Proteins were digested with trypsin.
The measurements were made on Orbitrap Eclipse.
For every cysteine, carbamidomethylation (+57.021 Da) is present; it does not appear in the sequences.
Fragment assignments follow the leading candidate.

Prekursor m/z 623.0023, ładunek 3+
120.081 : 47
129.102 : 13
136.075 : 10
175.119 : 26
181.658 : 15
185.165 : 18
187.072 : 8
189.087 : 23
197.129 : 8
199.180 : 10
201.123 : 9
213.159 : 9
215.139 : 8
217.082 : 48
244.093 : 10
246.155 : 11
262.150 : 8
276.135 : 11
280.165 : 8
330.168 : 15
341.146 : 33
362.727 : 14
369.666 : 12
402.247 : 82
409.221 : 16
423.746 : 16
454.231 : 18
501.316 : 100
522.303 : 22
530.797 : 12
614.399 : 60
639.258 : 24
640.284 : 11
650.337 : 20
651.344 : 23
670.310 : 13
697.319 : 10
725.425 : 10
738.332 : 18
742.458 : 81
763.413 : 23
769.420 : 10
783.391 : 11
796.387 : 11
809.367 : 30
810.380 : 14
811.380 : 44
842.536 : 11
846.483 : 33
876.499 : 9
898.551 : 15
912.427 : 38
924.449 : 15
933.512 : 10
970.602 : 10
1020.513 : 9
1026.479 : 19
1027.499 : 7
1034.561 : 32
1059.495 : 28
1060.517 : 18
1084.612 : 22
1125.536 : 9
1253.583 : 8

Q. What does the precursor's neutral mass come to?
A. It is 1865.985 Da, since (m/z − 1.00728) × 3 gives that value.

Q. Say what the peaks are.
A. 175.119 y1 +R | 246.155 y2 +A | 402.247 y4 +GV | 501.316 y5 +V | 614.399 y6 +I | 742.458 y7 +Q | 898.551 y9 +GV | 1084.612 y11 +GE | 769.420 y15^2 | 217.082 b2 +SE | 330.168 b3 +L | 670.310 b6 +PDQ | 783.391 b7 +L | 1026.479 b10 +GEG | 1125.536 b11 +V | 725.425 y7-17 | 189.087 a2 | 185.165 IV-28 internal | 187.072 GE internal | 213.159 IV internal | 244.093 DQ internal | 341.146 PDQ internal | 454.231 LPDQ internal

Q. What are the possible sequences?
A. SELPDQLGEGVQIVGVAR [0.99]

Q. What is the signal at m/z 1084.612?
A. That peak, m/z 1084.612, is y11: the last 11 residues (GEGVQIVGVAR), charge 1+.

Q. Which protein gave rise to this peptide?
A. Uncharacterized protein Rv1546 (Rv1546, P9WLU7), residues 39 to 56.

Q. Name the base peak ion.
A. What appears at m/z 501.316 is y5, namely the last 5 residues (VGVAR), charge 1+.

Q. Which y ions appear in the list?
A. y1, y2, y4, y5, y6, y7, y9, y11 and y15.